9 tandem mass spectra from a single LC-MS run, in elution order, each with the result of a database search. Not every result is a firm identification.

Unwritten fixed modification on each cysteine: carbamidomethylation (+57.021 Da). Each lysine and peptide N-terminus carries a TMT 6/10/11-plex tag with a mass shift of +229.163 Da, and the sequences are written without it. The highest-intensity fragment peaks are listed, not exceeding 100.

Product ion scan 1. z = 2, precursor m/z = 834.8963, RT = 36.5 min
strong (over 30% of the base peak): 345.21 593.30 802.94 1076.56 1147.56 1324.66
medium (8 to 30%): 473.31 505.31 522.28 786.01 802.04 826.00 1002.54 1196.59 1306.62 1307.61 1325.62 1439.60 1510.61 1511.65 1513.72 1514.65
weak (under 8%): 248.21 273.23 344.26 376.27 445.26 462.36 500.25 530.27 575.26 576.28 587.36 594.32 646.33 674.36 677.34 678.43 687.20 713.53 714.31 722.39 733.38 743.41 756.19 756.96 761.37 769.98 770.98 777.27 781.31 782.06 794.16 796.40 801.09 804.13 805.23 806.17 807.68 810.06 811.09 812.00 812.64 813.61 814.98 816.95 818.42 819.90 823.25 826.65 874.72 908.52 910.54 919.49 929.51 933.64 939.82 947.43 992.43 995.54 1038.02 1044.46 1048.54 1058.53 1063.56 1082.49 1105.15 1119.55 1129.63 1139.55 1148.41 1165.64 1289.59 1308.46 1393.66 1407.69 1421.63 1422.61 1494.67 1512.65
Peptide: N[Deamidated]QGGSSWEAPYSR
Posterior probability: 95%
Not ruled out: NQ[Deamidated]GGSSWEAPYSR 5%
Localization is not certain.
Calculated mass: 1667.7743 Da; Share of listed intensity explained: 66%; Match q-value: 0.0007; Observed mass: 1667.778 Da
Fragment ions under the best match: 522.28 [y4] | 593.30 [y5] | 722.39 [y6] | 908.52 [y7] | 995.54 [y8] | 1082.49 [y9] | 1139.55 [y10] | 1196.59 [y11] | 1324.66 [y12] | 345.21 [b1] | 473.31 [b2] | 530.27 [b3] | 587.36 [b4] | 674.36 [b5] | 761.37 [b6] | 947.43 [b7] | 1076.56 [b8] | 1147.56 [b9] | 1407.69 [b11] | 1494.67 [b12] | 505.31 [y4-NH3] | 575.26 [y5-H2O] | 576.28 [y5-NH3] | 1306.62 [y12-H2O] | 1307.61 [y12-NH3] | 743.41 [b6-H2O] | 929.51 [b7-H2O] | 1058.53 [b8-H2O] | 1129.63 [b9-H2O] | 445.26 [a2] | 919.49 [a7] | 1048.54 [a8] | 1119.55 [a9] | 826.00 [prec-H2O^2] | 594.32 [y5 M+1] | 1148.41 [b9 M+1] | 1308.46 [y12-NH3 M+1] | 1325.62 [y12 M+1]

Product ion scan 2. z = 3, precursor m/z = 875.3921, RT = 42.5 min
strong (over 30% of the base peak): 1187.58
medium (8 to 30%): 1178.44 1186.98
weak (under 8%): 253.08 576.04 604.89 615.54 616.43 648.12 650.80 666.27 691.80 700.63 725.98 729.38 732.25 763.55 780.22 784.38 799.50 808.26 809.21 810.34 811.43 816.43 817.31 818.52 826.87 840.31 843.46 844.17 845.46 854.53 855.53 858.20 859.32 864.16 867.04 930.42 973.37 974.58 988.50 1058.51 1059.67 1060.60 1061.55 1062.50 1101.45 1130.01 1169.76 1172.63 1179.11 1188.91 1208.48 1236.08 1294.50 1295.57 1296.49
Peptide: GSGPSGGSGGGANGTSFSYTFHGDPH
Posterior probability: 90%
Calculated mass: 2623.1527 Da; Share of listed intensity explained: 19%; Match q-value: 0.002; Observed mass: 2623.154 Da
Fragment ions: 253.08 [y2] | 648.12 [y11^2] | 816.43 [b8] | 1186.98 [b24^2] | 1178.44 [b24-NH3^2]

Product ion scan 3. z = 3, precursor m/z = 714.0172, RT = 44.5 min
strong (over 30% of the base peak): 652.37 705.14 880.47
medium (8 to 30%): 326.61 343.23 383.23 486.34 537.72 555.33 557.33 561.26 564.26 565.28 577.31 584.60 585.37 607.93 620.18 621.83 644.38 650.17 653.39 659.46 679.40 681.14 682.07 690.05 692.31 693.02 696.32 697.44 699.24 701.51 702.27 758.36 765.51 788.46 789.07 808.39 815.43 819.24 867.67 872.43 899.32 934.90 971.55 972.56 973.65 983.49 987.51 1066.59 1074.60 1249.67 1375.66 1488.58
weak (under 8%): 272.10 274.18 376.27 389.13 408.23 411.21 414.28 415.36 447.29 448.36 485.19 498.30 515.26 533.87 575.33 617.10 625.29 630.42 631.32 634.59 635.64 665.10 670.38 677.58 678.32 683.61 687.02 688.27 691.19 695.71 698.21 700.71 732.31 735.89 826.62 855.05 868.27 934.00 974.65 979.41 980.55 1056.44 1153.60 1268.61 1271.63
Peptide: AGGAASGGGGN[Deamidated]SWDLPGSHVR
Posterior probability: 99%
Calculated mass: 2139.0296 Da; Share of listed intensity explained: 42%; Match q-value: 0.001; Observed mass: 2139.030 Da
Fragment ions: 274.18 [y2] | 411.21 [y3] | 498.30 [y4] | 555.33 [y5] | 652.37 [y6] | 765.51 [y7] | 383.23 [y7^2] | 880.47 [y8] | 1066.59 [y9] | 533.87 [y9^2] | 1153.60 [y10] | 577.31 [y10^2] | 1268.61 [y11] | 692.31 [y13^2] | 486.34 [b4] | 557.33 [b5] | 644.38 [b6] | 701.51 [b7] | 758.36 [b8] | 815.43 [b9] | 872.43 [b10] | 987.51 [b11] | 1074.60 [b12] | 537.72 [b12^2] | 1375.66 [b14] | 688.27 [b14^2] | 1488.58 [b15] | 934.00 [b19^2] | 983.49 [b20^2] | 621.83 [b13-H2O^2] | 679.40 [b14-H2O^2] | 735.89 [b15-H2O^2] | 653.39 [y6 M+1]

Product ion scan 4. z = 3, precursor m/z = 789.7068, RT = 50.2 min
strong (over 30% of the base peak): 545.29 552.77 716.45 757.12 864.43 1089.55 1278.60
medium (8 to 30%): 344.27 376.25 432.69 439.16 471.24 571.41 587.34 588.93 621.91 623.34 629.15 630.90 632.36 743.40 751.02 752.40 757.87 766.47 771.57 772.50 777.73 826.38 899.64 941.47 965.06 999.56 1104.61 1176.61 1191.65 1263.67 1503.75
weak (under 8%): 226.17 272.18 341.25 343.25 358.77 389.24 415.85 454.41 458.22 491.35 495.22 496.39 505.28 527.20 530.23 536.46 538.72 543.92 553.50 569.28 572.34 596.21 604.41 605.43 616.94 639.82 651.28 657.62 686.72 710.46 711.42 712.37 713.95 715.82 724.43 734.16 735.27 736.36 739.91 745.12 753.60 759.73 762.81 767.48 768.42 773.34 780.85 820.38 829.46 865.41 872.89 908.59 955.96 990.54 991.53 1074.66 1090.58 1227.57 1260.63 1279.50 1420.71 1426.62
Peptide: NPQM[Oxidation]PQYSSPQPGSALS[Phospho]PR
Posterior probability: 99%
Calculated mass: 2366.0929 Da; Share of listed intensity explained: 72%; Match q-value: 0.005; Observed mass: 2366.099 Da
Fragment ions: 272.18 [y2] | 439.16 [y3] | 623.34 [y5] | 710.46 [y6] | 864.43 [y8] | 432.69 [y8^2] | 1089.55 [y10] | 545.29 [y10^2] | 1176.61 [y11] | 588.93 [y11^2] | 1263.67 [y12] | 632.36 [y12^2] | 1426.62 [y13] | 713.95 [y13^2] | 826.38 [y15^2] | 344.27 [b1] | 569.28 [b3] | 716.45 [b4] | 941.47 [b6] | 471.24 [b6^2] | 1104.61 [b7] | 552.77 [b7^2] | 1191.65 [b8] | 1278.60 [b9] | 639.82 [b9^2] | 1503.75 [b11] | 752.40 [b11^2] | 829.46 [b13^2] | 908.59 [b15^2] | 965.06 [b16^2] | 341.25 [y3-H3PO4] | 454.41 [y4-H3PO4] | 766.47 [y8-H3PO4] | 991.53 [y10-H3PO4] | 496.39 [y10-H3PO4^2] | 1260.63 [b9-H2O] | 630.90 [b9-H2O^2] | 743.40 [b11-H2O^2] | 999.56 [b17-H3PO4^2] | 777.73 [y14^2 or y15-H3PO4^2] | 899.64 [b15-H2O^2 or y16^2] | 757.12 [prec-H3PO4^3] | 711.42 [y6 M+1] | 865.41 [y8 M+1] | 1090.58 [y10 M+1] | 1279.50 [b9 M+1]

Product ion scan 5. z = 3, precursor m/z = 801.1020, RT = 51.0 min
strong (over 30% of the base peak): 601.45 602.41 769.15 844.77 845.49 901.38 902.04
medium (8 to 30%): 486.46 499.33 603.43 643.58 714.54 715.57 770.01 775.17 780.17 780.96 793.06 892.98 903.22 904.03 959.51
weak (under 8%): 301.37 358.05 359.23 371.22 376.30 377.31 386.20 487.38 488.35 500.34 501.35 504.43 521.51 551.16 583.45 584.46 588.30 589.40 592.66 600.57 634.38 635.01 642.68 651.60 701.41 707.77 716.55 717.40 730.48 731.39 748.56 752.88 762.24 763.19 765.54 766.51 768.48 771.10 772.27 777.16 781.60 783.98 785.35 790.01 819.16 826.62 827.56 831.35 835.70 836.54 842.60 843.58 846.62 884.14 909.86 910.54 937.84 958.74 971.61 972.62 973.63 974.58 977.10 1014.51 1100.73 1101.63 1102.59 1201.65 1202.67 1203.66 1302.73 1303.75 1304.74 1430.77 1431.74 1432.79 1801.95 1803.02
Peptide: VMQQ[Deamidated]QQQTTQQQLPQK
Posterior probability: 50%
Not ruled out: VMQ[Deamidated]QQQQTTQQQLPQK 30%; VMQQQ[Deamidated]QQTTQQQLPQK 10%
Localization is not certain.
Observed mass: 2400.284 Da
Fragment ions under the best match: 376.30 [y1] | 504.43 [y2] | 601.45 [y3] | 714.54 [y4] | 600.57 [y8^2] | 971.61 [y14^2] | 588.30 [b3] | 845.49 [b5] | 1101.63 [b7] | 1202.67 [b8] | 1303.75 [b9] | 1431.74 [b10] | 780.17 [b11^2] | 844.77 [b12^2] | 901.38 [b13^2] | 583.45 [y3-H2O] | 643.58 [b9-H2O^2] | 377.31 [y1 M+1] | 846.62 [b5 M+1] | 1102.59 [b7 M+1] | 1203.66 [b8 M+1] | 1304.74 [b9 M+1]

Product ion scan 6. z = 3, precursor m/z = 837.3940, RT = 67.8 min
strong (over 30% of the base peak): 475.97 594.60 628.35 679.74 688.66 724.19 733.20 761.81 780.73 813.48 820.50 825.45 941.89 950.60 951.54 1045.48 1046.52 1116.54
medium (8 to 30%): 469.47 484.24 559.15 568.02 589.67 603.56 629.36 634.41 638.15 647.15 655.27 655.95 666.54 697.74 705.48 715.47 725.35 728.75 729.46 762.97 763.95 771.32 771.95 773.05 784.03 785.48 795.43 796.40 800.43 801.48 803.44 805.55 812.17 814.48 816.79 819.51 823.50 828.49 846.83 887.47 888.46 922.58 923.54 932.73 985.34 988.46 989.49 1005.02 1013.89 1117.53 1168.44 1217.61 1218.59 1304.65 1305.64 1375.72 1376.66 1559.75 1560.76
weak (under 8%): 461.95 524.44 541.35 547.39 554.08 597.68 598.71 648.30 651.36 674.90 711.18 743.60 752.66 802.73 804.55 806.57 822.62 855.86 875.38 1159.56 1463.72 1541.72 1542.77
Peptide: MFASFHPSASTAGTSGDSGPPDR picked at isotope +1
Posterior probability: 99%
Calculated mass: 2508.1542 Da; Share of listed intensity explained: 56%; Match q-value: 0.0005; Observed mass: 2509.160 Da (M+1 peak)
Fragment ions: 484.24 [y4] | 541.35 [y5] | 628.35 [y6] | 800.43 [y8] | 887.47 [y9] | 988.46 [y10] | 1045.48 [y11] | 1116.54 [y12] | 1217.61 [y13] | 1304.65 [y14] | 688.66 [y15^2] | 1559.75 [y17] | 780.73 [y17^2] | 922.58 [y19^2] | 813.48 [b5] | 950.60 [b6] | 475.97 [b6^2] | 524.44 [b7^2] | 568.02 [b8^2] | 603.56 [b9^2] | 647.15 [b10^2] | 733.20 [b12^2] | 761.81 [b13^2] | 812.17 [b14^2] | 941.89 [b17^2] | 985.34 [b18^2] | 1541.72 [y17-H2O] | 1542.77 [y17-NH3] | 795.43 [b5-H2O] | 785.48 [a5] | 1375.72 [y15 or b11-H2O] | 629.36 [y6 M+1] | 801.48 [y8 M+1] | 814.48 [b5 M+1] | 888.46 [y9 M+1] | 951.54 [b6 M+1] | 989.49 [y10 M+1] | 1046.52 [y11 M+1] | 1117.53 [y12 M+1] | 1218.59 [y13 M+1] | 1305.64 [y14 M+1]

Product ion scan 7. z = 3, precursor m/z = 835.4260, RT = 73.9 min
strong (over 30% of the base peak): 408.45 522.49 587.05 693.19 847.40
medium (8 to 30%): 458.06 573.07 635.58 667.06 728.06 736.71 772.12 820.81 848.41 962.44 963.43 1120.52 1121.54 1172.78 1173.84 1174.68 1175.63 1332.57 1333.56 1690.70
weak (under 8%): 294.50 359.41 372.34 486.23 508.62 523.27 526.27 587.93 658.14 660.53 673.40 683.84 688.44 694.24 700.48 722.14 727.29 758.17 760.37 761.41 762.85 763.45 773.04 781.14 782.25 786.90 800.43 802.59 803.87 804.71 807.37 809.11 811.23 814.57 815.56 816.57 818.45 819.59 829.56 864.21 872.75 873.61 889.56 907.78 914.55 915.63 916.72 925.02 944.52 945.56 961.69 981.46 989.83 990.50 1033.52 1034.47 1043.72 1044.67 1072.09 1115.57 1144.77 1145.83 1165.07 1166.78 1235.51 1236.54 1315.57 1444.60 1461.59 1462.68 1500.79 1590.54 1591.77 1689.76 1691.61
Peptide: KLDVEEPDSAN[Deamidated]SSFYSTR
Posterior probability: 98%
Calculated mass: 2503.2484 Da; Share of listed intensity explained: 64%; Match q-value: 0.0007; Observed mass: 2503.256 Da
Fragment ions: 526.27 [y4] | 673.40 [y5] | 760.37 [y6] | 847.40 [y7] | 962.44 [y8] | 1033.52 [y9] | 1120.52 [y10] | 1235.51 [y11] | 1332.57 [y12] | 667.06 [y12^2] | 1461.59 [y13] | 1689.76 [y15] | 700.48 [b2] | 815.56 [b3] | 408.45 [b3^2] | 914.55 [b4] | 458.06 [b4^2] | 1043.72 [b5] | 522.49 [b5^2] | 1172.78 [b6] | 587.05 [b6^2] | 635.58 [b7^2] | 693.19 [b8^2] | 736.71 [b9^2] | 772.12 [b10^2] | 916.72 [b13^2] | 944.52 [y8-H2O] | 1315.57 [y12-NH3] | 1444.60 [y13-NH3] | 820.81 [b11-H2O^2 or b11-NH3^2] | 761.41 [y6 M+1] | 816.57 [b3 M+1] | 915.63 [b4 M+1] | 1044.67 [b5 M+1] | 1121.54 [y10 M+1] | 1236.54 [y11 M+1]

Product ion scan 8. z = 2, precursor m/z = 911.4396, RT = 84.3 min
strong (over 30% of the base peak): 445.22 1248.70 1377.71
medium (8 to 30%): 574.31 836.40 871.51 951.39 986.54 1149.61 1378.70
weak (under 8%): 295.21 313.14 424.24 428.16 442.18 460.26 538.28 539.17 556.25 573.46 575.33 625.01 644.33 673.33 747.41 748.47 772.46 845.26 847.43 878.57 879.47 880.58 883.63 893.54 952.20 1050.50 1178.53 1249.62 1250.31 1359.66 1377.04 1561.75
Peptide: DDIAQVDYVEPSQN
Posterior probability: 99%
Calculated mass: 1820.8631 Da; Share of listed intensity explained: 89%; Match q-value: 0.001; Observed mass: 1820.865 Da
Fragment ions: 445.22 [y4] | 574.31 [y5] | 673.33 [y6] | 836.40 [y7] | 951.39 [y8] | 1050.50 [y9] | 1178.53 [y10] | 460.26 [b2] | 573.46 [b3] | 644.33 [b4] | 772.46 [b5] | 871.51 [b6] | 986.54 [b7] | 1149.61 [b8] | 1248.70 [b9] | 1377.71 [b10] | 1561.75 [b12] | 428.16 [y4-NH3] | 556.25 [y5-H2O] | 1359.66 [b10-H2O] | 575.33 [y5 M+1] | 952.20 [y8 M+1] | 1378.70 [b10 M+1]

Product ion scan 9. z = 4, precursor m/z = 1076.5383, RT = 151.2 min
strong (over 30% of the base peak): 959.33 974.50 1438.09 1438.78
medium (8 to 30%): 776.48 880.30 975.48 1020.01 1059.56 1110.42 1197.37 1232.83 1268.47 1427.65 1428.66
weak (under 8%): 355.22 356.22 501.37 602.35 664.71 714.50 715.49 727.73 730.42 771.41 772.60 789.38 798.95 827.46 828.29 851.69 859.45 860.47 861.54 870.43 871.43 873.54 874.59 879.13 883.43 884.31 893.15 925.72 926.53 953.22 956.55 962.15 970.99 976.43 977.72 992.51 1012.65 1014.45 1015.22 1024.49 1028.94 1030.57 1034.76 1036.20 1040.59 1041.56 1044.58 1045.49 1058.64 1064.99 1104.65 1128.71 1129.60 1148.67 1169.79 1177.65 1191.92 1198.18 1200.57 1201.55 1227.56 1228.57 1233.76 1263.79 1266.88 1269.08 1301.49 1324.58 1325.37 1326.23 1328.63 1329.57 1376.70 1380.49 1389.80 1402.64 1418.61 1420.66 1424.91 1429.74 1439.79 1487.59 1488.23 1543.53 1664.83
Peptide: EAATQEDPEQVPELAAHEVSASEAEERPVAEEEILLR picked at isotope +2
Posterior probability: 95%
Calculated mass: 4300.1186 Da; Share of listed intensity explained: 37%; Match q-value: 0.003; Observed mass: 4302.124 Da (M+2 peak)
Fragment ions: 1197.37 [y21^2] | 1232.83 [y22^2] | 1268.47 [y23^2] | 1438.09 [y26^2] | 501.37 [b3] | 730.42 [b5] | 859.45 [b6] | 974.50 [b7] | 1200.57 [b9] | 1328.63 [b10] | 1427.65 [b11] | 1428.66 [y26-H2O^2] | 975.48 [b7 M+1] | 1201.55 [b9 M+1] | 1329.57 [b10 M+1]

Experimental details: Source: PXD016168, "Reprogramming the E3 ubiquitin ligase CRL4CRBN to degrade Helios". Derived from Homo sapiens. Sample conditions: run type: fraction series; strain: Jurkat; material: cells; health: T-cell acute lymphoblastic leukemia cell line; time: 4 hours; tmt channels: vehicle (DMSO) x3, ALV1 1 µM, ALV2 1 µM; fraction: 9. For digestion, trypsin was used. Acquired on Orbitrap Fusion Lumos with CID. Fragment tolerance: 0.5 m/z.